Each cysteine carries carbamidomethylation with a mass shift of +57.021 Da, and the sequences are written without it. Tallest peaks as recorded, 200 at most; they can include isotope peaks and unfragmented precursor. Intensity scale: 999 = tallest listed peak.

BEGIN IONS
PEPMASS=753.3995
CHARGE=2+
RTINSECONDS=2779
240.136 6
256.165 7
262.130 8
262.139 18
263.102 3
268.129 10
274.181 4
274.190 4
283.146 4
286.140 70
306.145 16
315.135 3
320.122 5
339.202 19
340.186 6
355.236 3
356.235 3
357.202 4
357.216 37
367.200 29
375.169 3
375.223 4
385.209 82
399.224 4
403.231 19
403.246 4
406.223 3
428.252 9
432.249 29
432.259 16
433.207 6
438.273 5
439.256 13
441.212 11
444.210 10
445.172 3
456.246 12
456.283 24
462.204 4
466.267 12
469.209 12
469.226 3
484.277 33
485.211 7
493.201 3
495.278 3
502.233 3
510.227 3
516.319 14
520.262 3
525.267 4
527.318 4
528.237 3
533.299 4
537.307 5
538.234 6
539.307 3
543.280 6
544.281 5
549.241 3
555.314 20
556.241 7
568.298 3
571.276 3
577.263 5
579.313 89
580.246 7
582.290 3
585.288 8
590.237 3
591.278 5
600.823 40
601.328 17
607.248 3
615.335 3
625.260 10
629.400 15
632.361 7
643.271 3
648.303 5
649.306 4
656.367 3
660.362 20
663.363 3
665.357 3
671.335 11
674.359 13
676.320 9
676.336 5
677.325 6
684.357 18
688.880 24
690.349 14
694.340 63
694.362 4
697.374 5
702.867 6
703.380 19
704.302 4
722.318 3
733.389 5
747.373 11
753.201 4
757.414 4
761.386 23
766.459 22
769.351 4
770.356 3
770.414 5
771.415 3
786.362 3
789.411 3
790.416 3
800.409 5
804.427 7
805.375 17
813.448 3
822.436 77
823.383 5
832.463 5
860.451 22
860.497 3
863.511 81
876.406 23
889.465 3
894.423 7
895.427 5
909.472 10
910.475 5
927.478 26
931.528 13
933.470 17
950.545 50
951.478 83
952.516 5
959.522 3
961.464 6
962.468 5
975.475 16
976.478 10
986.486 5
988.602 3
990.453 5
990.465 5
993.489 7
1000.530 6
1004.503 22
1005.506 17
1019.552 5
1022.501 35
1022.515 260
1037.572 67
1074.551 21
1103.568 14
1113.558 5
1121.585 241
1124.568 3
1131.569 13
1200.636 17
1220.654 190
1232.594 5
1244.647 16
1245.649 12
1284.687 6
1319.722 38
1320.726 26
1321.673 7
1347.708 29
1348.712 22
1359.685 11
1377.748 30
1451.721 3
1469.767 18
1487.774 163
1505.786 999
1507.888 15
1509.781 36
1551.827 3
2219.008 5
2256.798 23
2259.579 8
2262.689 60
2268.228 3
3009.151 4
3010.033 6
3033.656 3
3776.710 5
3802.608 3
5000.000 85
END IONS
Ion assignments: 262.139 [y2+]; 375.223 [y3+]; 432.249 [y4+]; 579.313 [y5+]; 694.340 [y6+]; 822.436 [y7+]; 951.478 [y8+]; 1022.515 [y9+]; 1121.585 [y10+]; 1220.654 [y11+]; 1319.722 [y12+]; 660.362 [y12++]; 688.880 [y13++]; 286.140 [b3+]; 385.209 [b4+]; 484.277 [b5+]; 555.314 [b6+]; 684.357 [b7+]; 927.478 [b9+]; 1074.551 [b10+]; 1131.569 [b11+]; 1244.647 [b12+]; 1359.685 [b13+]; 357.216 [y3-H2O+]; 676.336 [y6-H2O+]; 804.427 [y7-H2O+]; 933.470 [y8-H2O+]; 1004.503 [y9-H2O+]; 1103.568 [y10-H2O+]; 268.129 [b3-H2O+]; 367.200 [b4-H2O+]; 466.267 [b5-H2O+]; 537.307 [b6-H2O+]; 909.472 [b9-H2O+]; 1113.558 [b11-H2O+]; 671.335 [b13-H2O++]; 456.283 [a5+]; 527.318 [a6+]; 1505.786 [precursor+]; 256.165 [int(GVV)]; 263.102 [int(DF)]; 320.122 [int(DFG)]; 355.236 [int(GVVV)]; 399.224 [int(VVAE)]; 428.252 [int(VAEK)]; 433.207 [int(DFGL)]; 444.210 [int(AEKD)]; 910.475 [b9-H2O+ iso1]; 1005.506 [y9-H2O+ iso1]; 1245.649 [b12+ iso1]; 1320.726 [y12+ iso1]
Proposed peptide: EGVVVAEKDFGLDK 99%
Modified residues: none; Chemical formula: C67H108N16O23; Monoisotopic mass: 1504.7773 Da; Share of listed intensity explained: 64%; Cleavages seen: 13 of 13

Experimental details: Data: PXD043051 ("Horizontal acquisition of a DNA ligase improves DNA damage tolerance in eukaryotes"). In terms of species, the sample is from Adineta vaga. Experimental condition: material: whole animal soluble protein extract. Proteins were digested with trypsin. Acquisition was done on timsTOF Pro.